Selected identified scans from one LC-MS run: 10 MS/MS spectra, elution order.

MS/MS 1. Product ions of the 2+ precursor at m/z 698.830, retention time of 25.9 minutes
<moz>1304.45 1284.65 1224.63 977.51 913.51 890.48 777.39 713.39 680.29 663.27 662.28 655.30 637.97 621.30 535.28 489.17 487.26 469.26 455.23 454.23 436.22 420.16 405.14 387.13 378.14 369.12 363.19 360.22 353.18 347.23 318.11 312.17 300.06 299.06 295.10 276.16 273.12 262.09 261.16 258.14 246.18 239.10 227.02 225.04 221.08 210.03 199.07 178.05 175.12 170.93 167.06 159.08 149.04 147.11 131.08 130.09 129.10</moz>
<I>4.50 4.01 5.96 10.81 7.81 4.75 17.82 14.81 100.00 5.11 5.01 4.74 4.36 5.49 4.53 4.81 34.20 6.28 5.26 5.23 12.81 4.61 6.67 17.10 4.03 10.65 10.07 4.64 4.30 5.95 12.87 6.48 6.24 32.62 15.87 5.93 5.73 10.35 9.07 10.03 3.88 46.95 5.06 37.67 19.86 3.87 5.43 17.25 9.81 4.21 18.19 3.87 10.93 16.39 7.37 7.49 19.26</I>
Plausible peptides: {"SANM[+15.9949]SIGVNM[+15.9949]VNK": 0.90}
Neutral mass: 1395.645 Da
Ions assigned: 129.10 = y(1)-H2O, 777.39 = y(7), 147.11 = y(1), 713.39 = y(7)-CH4SO, 977.51 = y(9), 261.16 = y(2), 913.51 = y(9)-CH4SO, 130.09 = y(1)-NH3, 131.08 = a(2), 273.12 = b(3), 621.30 = y(5), 489.17 = b(5)-H2O, 890.48 = y(8), 360.22 = y(3), 420.16 = b(4), 159.08 = b(2)

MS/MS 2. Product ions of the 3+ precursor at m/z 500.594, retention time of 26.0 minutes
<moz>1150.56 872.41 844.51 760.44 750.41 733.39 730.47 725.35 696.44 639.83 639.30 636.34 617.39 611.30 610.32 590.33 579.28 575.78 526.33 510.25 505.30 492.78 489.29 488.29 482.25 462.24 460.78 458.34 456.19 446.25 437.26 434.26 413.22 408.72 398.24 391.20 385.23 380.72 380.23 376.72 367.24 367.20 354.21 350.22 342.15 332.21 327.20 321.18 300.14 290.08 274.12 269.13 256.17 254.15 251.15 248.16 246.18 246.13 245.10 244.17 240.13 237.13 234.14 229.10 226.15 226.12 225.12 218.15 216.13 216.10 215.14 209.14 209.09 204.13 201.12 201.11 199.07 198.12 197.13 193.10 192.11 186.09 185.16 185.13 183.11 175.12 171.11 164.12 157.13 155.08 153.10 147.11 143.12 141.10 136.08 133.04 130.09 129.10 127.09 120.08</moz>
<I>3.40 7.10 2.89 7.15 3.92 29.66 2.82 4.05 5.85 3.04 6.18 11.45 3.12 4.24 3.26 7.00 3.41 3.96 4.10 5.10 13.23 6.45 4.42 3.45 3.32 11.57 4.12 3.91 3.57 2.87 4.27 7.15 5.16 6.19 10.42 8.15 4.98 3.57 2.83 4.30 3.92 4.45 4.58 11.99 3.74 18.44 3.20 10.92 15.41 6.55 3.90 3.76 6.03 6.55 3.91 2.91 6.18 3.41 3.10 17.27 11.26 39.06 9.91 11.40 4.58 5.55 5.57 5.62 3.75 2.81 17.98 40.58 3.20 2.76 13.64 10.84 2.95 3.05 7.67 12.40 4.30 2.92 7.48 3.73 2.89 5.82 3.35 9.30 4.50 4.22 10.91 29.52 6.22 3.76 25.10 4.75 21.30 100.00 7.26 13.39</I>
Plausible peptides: {"HVIC[+57.0215]EKPMALSSK": 0.99}
Neutral mass: 1498.760 Da
Ions assigned: 129.10 = y(1)-H2O, 209.14 = a(2), 237.13 = b(2), 733.39 = y(7), 147.11 = y(1), 130.09 = y(1)-NH3, 332.21 = b(3)-H2O, 300.14 = internal PMA, 505.30 = y(5), 350.22 = b(3), 636.34 = y(6), 321.18 = y(3), 234.14 = y(2), 434.26 = y(4), 639.30 = b(5), 413.22 = internal PMAL, 510.25 = b(4), 133.04 = imm. C(cam), 367.20 = y(7)^2+, 575.78 = y(10)^2+, 216.13 = y(2)-H2O, 1150.56 = y(10), 482.25 = a(4)

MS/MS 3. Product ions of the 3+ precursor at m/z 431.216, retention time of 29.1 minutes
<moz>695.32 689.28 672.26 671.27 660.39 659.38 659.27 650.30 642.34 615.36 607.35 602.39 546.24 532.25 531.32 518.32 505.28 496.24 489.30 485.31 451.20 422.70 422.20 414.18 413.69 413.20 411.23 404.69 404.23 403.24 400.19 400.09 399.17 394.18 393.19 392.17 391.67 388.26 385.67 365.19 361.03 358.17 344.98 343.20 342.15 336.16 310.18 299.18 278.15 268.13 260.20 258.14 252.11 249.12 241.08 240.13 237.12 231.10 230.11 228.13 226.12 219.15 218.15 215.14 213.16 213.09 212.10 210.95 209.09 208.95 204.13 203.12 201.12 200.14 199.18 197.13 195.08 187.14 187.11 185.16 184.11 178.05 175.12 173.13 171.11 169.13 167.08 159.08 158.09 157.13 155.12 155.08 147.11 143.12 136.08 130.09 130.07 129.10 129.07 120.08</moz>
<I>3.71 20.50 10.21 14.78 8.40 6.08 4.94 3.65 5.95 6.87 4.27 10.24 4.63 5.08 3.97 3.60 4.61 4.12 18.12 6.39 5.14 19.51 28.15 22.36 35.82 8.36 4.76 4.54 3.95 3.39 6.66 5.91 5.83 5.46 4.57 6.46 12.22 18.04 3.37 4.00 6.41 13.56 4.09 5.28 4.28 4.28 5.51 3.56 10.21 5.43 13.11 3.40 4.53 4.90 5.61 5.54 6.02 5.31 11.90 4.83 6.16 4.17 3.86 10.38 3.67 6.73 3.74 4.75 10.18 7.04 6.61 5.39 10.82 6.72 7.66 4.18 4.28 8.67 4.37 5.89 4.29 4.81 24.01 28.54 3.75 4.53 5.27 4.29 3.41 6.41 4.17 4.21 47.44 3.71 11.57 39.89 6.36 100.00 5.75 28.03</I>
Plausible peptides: {"NKEFMHNIMK": 0.90}
Neutral mass: 1290.626 Da
Ions assigned: 129.10 = y(1)-H2O, 147.11 = y(1), 130.09 = y(1)-NH3, 120.08 = imm. F, 278.15 = y(2), 226.12 = b(2)-NH3, 642.34 = y(5), 394.18 = b(6)^2+, 451.20 = b(7)^2+, 505.28 = y(4), 650.30 = b(5), 385.67 = b(6)-NH3^2+

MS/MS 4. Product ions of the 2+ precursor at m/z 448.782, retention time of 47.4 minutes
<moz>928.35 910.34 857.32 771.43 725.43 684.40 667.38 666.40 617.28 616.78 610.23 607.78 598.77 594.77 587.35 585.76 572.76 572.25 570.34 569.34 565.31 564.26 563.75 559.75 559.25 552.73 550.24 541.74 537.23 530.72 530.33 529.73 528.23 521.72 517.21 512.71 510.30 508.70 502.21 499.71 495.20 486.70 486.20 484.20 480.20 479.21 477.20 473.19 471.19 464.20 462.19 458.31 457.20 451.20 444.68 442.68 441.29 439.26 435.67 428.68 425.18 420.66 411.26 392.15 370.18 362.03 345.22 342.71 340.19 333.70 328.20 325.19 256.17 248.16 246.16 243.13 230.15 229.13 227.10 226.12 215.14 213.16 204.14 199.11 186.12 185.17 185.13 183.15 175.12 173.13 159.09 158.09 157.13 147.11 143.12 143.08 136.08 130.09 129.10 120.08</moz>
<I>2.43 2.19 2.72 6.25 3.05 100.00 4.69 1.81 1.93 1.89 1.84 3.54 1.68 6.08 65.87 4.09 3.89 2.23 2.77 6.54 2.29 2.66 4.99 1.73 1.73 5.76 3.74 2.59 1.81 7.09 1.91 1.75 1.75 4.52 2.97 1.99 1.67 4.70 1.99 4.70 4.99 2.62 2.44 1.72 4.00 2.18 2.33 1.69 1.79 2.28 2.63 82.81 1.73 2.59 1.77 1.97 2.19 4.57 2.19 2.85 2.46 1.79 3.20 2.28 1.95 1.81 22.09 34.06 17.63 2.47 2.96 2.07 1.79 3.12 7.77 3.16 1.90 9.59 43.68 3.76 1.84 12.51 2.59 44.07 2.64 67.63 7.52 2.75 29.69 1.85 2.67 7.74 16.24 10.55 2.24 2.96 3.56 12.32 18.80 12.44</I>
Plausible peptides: {"VIPEIVAR": 0.99}
Neutral mass: 895.549 Da
Ions assigned: 684.40 = y(6), 458.31 = y(4), 185.17 = a(2), 587.35 = y(5), 199.11 = internal PE-CO, 227.10 = internal PE, 342.71 = y(6)^2+, 175.12 = y(1), 345.22 = y(3), 340.19 = internal IPE, 213.16 = b(2), 229.13 = y(2)-NH3, 246.16 = y(2), 158.09 = y(1)-NH3, 569.34 = y(5)-H2O, 667.38 = y(6)-NH3, 439.26 = b(4), 411.26 = a(4), 243.13 = internal EI, 328.20 = y(3)-NH3, 333.70 = y(6)-H2O^2+, 441.29 = y(4)-NH3, 215.14 = internal EI-CO, 666.40 = y(6)-H2O, 510.30 = internal PEIVA

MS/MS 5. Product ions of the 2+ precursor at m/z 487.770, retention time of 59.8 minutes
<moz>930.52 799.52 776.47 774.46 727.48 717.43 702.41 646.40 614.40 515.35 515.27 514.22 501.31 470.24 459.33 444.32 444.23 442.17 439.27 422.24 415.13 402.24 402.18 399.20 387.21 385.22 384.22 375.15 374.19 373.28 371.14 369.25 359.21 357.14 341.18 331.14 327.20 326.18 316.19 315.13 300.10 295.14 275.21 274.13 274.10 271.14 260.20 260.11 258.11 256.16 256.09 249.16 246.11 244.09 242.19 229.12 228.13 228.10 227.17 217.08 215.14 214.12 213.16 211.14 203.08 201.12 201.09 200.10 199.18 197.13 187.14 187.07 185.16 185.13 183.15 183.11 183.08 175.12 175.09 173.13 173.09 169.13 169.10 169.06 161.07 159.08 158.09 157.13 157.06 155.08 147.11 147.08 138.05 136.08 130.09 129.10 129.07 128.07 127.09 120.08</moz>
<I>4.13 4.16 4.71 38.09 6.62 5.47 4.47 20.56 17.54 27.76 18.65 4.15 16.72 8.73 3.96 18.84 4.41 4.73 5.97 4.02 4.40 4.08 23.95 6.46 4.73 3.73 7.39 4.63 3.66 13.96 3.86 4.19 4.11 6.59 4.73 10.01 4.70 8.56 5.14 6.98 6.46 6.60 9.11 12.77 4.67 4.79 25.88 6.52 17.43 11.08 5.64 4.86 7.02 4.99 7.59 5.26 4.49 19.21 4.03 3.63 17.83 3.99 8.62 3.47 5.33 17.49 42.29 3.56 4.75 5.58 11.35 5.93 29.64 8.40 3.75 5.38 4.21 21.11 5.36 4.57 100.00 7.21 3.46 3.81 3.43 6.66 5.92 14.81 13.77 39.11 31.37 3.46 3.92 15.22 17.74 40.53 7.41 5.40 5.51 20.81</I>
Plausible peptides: {"AEGAMAALLK": 0.99}
Neutral mass: 973.525 Da
Ions assigned: 173.09 = a(2), 201.09 = b(2), 129.10 = y(1)-H2O, 774.46 = y(8), 147.11 = y(1), 515.35 = y(5), 260.20 = y(2), 646.40 = y(6), 444.32 = y(4), 130.09 = y(1)-NH3, 258.11 = b(3), 373.28 = y(3), 256.16 = internal AAL, 331.14 = internal GAMA, 242.19 = y(2)-H2O, 260.11 = internal GAM, 717.43 = y(7), 442.17 = b(5)-H2O, 387.21 = internal MAAL, 183.08 = b(2)-H2O, 369.25 = internal AALL

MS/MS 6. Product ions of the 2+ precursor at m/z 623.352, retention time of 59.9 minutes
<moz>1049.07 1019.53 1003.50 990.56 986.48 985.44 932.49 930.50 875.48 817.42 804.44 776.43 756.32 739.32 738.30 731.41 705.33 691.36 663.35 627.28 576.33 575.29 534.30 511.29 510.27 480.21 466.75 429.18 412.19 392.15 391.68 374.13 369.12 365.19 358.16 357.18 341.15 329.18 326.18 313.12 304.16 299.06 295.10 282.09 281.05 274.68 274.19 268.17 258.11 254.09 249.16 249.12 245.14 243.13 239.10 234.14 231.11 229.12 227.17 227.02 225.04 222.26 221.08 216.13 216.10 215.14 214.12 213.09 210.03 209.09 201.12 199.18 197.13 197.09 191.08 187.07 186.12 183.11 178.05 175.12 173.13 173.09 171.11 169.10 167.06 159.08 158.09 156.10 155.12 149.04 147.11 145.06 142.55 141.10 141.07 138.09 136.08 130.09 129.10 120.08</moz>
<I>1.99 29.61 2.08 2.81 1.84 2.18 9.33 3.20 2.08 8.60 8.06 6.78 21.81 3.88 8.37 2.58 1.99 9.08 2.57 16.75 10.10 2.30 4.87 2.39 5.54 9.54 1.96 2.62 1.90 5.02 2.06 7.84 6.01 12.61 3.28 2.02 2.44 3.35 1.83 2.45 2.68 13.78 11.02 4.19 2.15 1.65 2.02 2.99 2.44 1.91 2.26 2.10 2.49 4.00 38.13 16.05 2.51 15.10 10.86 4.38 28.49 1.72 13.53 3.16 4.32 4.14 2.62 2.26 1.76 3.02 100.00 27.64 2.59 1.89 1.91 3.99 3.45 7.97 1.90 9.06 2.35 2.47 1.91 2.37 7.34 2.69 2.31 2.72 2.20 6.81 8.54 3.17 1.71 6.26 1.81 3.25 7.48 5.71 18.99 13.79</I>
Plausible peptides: {"LLSGALDC[+57.0215]LKR": 0.99}
Neutral mass: 1244.689 Da
Ions assigned: 1019.53 = y(9), 199.18 = a(2), 227.17 = b(2), 576.33 = y(4), 932.49 = y(8), 691.36 = y(5), 175.12 = y(1), 804.44 = y(6), 510.27 = y(9)^2+, 158.09 = y(1)-NH3, 875.48 = y(7), 466.75 = y(8)^2+

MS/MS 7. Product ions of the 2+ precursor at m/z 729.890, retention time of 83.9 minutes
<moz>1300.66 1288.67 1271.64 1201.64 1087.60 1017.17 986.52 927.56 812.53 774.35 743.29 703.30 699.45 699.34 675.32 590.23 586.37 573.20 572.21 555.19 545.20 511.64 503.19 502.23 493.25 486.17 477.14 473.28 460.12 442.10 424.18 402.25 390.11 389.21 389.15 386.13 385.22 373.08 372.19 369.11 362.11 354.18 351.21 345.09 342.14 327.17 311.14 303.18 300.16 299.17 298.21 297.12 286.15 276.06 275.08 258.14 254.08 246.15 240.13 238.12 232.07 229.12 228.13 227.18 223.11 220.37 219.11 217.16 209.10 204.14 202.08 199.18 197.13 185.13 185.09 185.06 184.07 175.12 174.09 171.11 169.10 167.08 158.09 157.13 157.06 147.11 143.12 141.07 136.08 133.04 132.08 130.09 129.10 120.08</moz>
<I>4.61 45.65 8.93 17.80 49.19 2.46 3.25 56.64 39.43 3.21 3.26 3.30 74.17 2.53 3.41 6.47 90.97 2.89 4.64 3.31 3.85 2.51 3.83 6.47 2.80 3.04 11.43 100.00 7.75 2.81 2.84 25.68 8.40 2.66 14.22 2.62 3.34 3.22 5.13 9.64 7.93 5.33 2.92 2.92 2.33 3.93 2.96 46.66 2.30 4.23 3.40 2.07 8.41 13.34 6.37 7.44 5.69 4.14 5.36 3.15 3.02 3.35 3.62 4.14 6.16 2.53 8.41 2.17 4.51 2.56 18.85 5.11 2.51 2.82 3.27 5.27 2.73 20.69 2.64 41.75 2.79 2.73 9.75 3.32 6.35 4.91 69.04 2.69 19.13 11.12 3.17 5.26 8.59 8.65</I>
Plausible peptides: {"AVSNC[+57.0215]DLLIAVGAR": 0.99}
Neutral mass: 1457.765 Da
Ions assigned: 473.28 = y(5), 586.37 = y(6), 699.45 = y(7), 143.12 = a(2), 927.56 = y(9), 1087.60 = y(10), 303.18 = y(3), 1288.67 = y(12), 171.11 = b(2), 812.53 = y(8), 402.25 = y(4), 175.12 = y(1), 202.08 = internal SN, 1201.64 = y(11), 389.15 = internal C[+57.0215]DL, 276.06 = internal C[+57.0215]D, 477.14 = internal SNC[+57.0215]D, 133.04 = imm. C(cam), 158.09 = y(1)-NH3, 1271.64 = y(12)-NH3, 286.15 = y(3)-NH3, 390.11 = internal NC[+57.0215]D, 362.11 = internal SNC[+57.0215], 258.14 = b(3), 502.23 = internal C[+57.0215]DLL, 275.08 = internal NC[+57.0215], 240.13 = b(3)-H2O, 354.18 = b(4)-H2O, 372.19 = b(4), 199.18 = internal LL-CO, 299.17 = internal AVGA, 246.15 = y(2), 227.18 = internal LL, 503.19 = internal NC[+57.0215]DL, 228.13 = internal AVG, 298.21 = internal LIA, 229.12 = internal DL, 385.22 = y(4)-NH3, 157.13 = internal IA-CO, 743.29 = b(7)-NH3, 185.13 = internal IA, 184.07 = internal SN-H2O, 174.09 = internal SN-CO

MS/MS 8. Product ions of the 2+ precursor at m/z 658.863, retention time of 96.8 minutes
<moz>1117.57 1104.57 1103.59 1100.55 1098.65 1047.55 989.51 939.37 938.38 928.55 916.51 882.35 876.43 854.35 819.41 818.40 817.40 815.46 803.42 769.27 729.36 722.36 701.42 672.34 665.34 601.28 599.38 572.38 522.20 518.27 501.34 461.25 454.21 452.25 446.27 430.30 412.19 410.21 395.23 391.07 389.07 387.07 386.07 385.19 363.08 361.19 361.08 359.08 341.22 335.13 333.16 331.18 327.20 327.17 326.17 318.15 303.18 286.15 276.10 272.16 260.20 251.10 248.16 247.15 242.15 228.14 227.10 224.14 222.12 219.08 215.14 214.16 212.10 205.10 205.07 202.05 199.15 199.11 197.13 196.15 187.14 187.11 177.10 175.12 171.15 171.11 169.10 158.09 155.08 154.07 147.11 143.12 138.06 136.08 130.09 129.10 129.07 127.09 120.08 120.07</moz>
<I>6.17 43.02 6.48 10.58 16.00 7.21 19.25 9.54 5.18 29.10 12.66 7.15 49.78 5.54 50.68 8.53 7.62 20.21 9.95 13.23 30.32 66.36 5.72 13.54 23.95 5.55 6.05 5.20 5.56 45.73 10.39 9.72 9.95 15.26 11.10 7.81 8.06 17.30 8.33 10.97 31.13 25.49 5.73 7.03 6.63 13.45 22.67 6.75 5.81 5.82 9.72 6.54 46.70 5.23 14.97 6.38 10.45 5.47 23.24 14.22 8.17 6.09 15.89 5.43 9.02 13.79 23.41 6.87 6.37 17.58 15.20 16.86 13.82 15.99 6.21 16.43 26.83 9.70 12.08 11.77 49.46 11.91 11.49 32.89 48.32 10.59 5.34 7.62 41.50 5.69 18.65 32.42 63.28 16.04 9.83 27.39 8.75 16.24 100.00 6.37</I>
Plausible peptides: {"AM[+15.9949]GILNEAAGLIK": 0.90}
Neutral mass: 1315.711 Da
Ions assigned: 155.08 = b(2)-CH4SO, 928.55 = y(9), 129.10 = y(1)-H2O, 276.10 = b(3), 815.46 = y(8), 147.11 = y(1), 219.08 = b(2), 1098.65 = y(11), 212.10 = b(3)-CH4SO, 501.34 = y(5), 130.09 = y(1)-NH3, 260.20 = y(2), 430.30 = y(4), 701.42 = y(7), 572.38 = y(6)
Further peaks fit a co-eluting peptide: VVQIFGGYGFTK (2+), giving 199.15 = b(2), 248.16 = y(2), 327.20 = b(3), 395.23 = y(3), 452.25 = y(4), 672.34 = y(6), 729.36 = y(7), 876.43 = y(8), 989.51 = y(9), 1117.57 = y(10)

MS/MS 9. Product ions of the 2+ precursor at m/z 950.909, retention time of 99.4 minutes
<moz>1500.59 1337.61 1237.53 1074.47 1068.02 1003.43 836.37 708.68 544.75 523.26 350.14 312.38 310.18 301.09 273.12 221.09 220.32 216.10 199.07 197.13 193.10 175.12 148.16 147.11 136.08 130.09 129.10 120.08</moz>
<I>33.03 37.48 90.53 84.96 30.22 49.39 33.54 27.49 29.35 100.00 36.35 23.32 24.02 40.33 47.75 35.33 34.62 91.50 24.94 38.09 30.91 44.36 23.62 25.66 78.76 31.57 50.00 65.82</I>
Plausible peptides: {"SQGYEVYAMSFDYGQR": 0.90}
Neutral mass: 1899.803 Da
Ions assigned: 523.26 = y(4), 216.10 = b(2), 1237.53 = y(10), 1074.47 = y(9), 136.08 = imm. Y, 120.08 = imm. F, 1003.43 = y(8), 273.12 = b(3), 175.12 = y(1), 350.14 = internal GYE, 221.09 = internal GY, 193.10 = internal GY-CO, 199.07 = b(2)-NH3

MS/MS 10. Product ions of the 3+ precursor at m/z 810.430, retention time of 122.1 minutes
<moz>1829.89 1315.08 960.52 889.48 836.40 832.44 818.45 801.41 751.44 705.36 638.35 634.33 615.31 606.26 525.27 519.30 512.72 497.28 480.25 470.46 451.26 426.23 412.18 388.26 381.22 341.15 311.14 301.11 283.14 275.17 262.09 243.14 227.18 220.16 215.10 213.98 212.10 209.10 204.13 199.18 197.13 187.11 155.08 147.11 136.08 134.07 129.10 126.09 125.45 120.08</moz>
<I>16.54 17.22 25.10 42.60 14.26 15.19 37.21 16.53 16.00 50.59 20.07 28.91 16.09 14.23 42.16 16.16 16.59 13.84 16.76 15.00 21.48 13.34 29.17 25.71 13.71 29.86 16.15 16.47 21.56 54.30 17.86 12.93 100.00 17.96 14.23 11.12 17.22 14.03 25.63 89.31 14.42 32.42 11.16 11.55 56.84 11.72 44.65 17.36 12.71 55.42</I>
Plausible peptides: {"LILPNEAISSLGNM[+15.9949]AAIADMLAGK": 0.99}
Neutral mass: 2428.268 Da
Ions assigned: 227.18 = b(2), 199.18 = a(2), 275.17 = y(3), 705.36 = y(7), 129.10 = y(1)-H2O, 889.48 = y(9), 525.27 = internal PNEAI, 818.45 = y(8), 187.11 = y(2)-NH3, 341.15 = internal PNE, 412.18 = internal PNEA, 634.33 = y(6), 388.26 = y(4), 204.13 = y(2), 960.52 = y(10), 262.09 = internal NM[+15.9949], 212.10 = internal PN, 519.30 = y(5), 751.44 = b(7), 147.11 = y(1)

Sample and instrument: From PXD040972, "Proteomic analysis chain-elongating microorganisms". The sample: organism: Clostridium kluyveri-dominated enrichment culture; material: cell pellet; medium: mineral medium. Proteins were subjected to digestion with trypsin. Run on Q Exactive, fragmented with HCD.